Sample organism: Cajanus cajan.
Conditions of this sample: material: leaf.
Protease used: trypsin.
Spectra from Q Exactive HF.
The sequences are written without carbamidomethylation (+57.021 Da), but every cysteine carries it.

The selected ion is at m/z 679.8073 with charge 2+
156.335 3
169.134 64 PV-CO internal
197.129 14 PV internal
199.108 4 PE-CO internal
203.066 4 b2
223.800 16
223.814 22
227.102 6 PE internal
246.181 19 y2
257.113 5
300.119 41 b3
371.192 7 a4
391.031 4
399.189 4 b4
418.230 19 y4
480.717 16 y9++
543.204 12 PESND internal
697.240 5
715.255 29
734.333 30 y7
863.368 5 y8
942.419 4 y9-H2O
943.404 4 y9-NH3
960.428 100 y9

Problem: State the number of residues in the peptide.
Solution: It has 13 residues.

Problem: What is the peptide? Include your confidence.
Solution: SDPVPESNDGDVK (confident, 99%)

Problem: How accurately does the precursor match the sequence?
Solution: The theoretical value, m/z 679.8072, yields a relative error of +0.2 ppm.

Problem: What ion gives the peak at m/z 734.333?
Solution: m/z 734.333 = y7; the last 7 residues (SNDGDVK), charge 1+.